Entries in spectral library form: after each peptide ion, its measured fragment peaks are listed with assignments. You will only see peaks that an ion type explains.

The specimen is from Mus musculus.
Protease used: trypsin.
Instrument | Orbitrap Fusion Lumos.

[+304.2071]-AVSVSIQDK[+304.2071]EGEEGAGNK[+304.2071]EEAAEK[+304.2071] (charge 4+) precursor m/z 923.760
1) 305.214(69) (intact tag)
2) 348.257(19) (a1)
3) 376.251(100) (b1)
4) 451.320(84) (y1)
5) 475.320(65) (b2)
6) 562.351(46) (b3)
7) 580.360(41) (y2)
8) 643.410(16) (b4-H2O)
9) 651.398(57) (y3)
10) 661.419(43) (b4)
11) 722.434(34) (y4)
12) 748.452(51) (b5)
13) 843.526(26) (b6-H2O)
14) 851.479(38) (y5)
15) 856.485(14) (y11++)
16) 861.543(14) (b6)
17) 926.517(14) (b12++)
18) 944.493(15) (y18+++)
19) 980.517(16) (y6)
20) 1104.618(71) (b8)
21) 1665.955(42) (b10)
22) 2027.053(29) (y14)
Assignment confidence: confident, 99%

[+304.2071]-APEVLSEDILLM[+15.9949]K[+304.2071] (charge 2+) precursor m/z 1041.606
1) 227.103(8) (int(PE))
2) 305.215(22) (intact tag)
3) 326.171(13) (int(PEV))
4) 348.257(26) (a1)
5) 376.252(100) (b1)
6) 439.256(6) (int(PEVL))
7) 451.321(26) (y1)
8) 534.357(17) (y2-CH4SO)
9) 598.356(10) (y2)
10) 602.346(19) (b3)
11) 647.442(19) (y3-CH4SO)
12) 701.416(24) (b4)
13) 711.441(13) (y3)
14) 760.526(8) (y4-CH4SO)
15) 814.502(13) (b5)
16) 1145.597(15) (b8)
17) 1204.712(11) (y8-CH4SO)
18) 1258.693(10) (b9)
19) 1371.769(9) (b10)
Assignment confidence: confident, 99%

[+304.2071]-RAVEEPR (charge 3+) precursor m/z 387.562
1) 112.087(16) (imm. R-NH3)
2) 143.118(8) (int(AV-CO))
3) 157.108(5) (y1-H2O)
4) 158.092(23) (y1-NH3)
5) 171.113(5) (int(AV))
6) 175.119(100) (y1)
7) 229.118(3) (int(VE))
8) 241.082(3) (int(EE-H2O))
9) 254.161(12) (y2-H2O)
10) 255.145(71) (y2-NH3)
11) 259.093(4) (int(EE))
12) 300.156(3) (int(AVE))
13) 305.215(8) (intact tag)
14) 401.215(17) (y3)
15) 461.316(19) (b1)
16) 504.358(8) (a2)
17) 512.247(11) (y4-H2O)
18) 515.327(36) (b2-NH3)
19) 530.258(36) (y4)
20) 532.353(4) (b2)
21) 603.427(8) (a3)
22) 614.395(10) (b3-NH3)
23) 629.326(21) (y5)
24) 631.422(9) (b3)
25) 700.365(47) (y6)
26) 732.470(29) (a4)
27) 743.437(3) (b4-NH3)
28) 760.465(37) (b4)
29) 861.513(42) (a5)
30) 871.496(5) (b5-H2O)
31) 889.507(23) (b5)
Assignment confidence: confident, 99%

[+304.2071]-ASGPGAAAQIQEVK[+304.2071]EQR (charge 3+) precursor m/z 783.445
1) 175.118(45) (y1)
2) 303.177(67) (y2)
3) 305.214(50) (intact tag)
4) 348.256(38) (a1)
5) 376.251(98) (b1)
6) 432.219(18) (y3)
7) 435.288(18) (a2)
8) 463.283(34) (b2)
9) 502.293(12) (b3-H2O)
10) 520.305(53) (b3)
11) 610.846(11) (y7++)
12) 674.378(100) (b5)
13) 717.421(15) (a6)
14) 745.414(91) (b6)
15) 816.452(75) (b7)
16) 864.520(28) (y4)
17) 887.488(66) (b8)
18) 963.588(20) (y5)
19) 1015.549(41) (b9)
20) 1075.605(13) (y6-NH3)
21) 1092.635(23) (y6)
22) 1128.624(12) (b10)
23) 1203.659(31) (y7-NH3)
24) 1220.689(55) (y7)
25) 1333.776(50) (y8)
26) 1385.736(15) (b12)
27) 1444.806(14) (y9-NH3)
28) 1461.826(30) (y9)
29) 1532.871(29) (y10)
30) 1603.904(20) (y11)
31) 1829.009(12) (y14)
32) 1973.070(22) (y16)
Assignment confidence: confident, 99%

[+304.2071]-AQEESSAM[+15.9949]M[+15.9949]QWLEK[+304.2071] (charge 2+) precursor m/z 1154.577
1) 305.215(39) (intact tag)
2) 348.258(25) (a1)
3) 376.252(48) (b1)
4) 451.321(100) (y1)
5) 504.310(29) (b2)
6) 580.365(52) (y2)
7) 633.355(43) (b3)
8) 693.449(43) (y3)
9) 762.395(46) (b4)
10) 849.429(23) (b5)
11) 879.527(30) (y4)
12) 908.468(18) (a6)
13) 936.458(35) (b6)
14) 1007.493(23) (b7)
Assignment confidence: confident, 99%